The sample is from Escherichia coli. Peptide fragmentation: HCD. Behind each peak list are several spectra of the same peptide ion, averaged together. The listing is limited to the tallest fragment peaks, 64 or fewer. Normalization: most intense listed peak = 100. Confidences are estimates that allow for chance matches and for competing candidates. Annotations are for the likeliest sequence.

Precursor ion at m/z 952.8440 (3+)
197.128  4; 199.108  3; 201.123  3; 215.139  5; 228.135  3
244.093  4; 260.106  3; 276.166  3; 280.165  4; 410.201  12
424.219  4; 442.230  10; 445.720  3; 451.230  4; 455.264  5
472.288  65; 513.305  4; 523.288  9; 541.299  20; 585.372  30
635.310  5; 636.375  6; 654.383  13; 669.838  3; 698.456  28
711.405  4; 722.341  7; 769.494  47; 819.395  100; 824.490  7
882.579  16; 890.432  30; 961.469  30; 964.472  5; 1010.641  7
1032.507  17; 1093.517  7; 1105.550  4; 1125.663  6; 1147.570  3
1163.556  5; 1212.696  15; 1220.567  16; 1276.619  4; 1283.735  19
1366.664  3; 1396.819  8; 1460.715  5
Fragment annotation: 276.17 [y2+], 472.29 [y4+], 585.37 [y5+], 698.46 [y6+], 769.49 [y7+], 882.58 [y8+], 1010.64 [y9+], 1125.66 [y10+], 1212.70 [y11+], 1283.74 [y12+], 1396.82 [y13+], 442.23 [b5+], 541.30 [b6+], 654.38 [b7+], 711.41 [b8+], 824.49 [b9+], 1460.72 [b15+], 455.26 [y4-NH3+], 228.14 [y4-NH3++], 424.22 [b5-H2O+], 523.29 [b6-H2O+], 636.38 [b7-H2O+], 513.31 [a6+], 197.13 [int. PV], 201.12 [int. VT], 244.09 [int. DQ]
Proposed peptide: SGSPLVIGLGMGEN[Deamidated]FIASDQLALLPVTR (0.99)
Calculated mass: 2855.5103 Da; Bond coverage: 16 of 27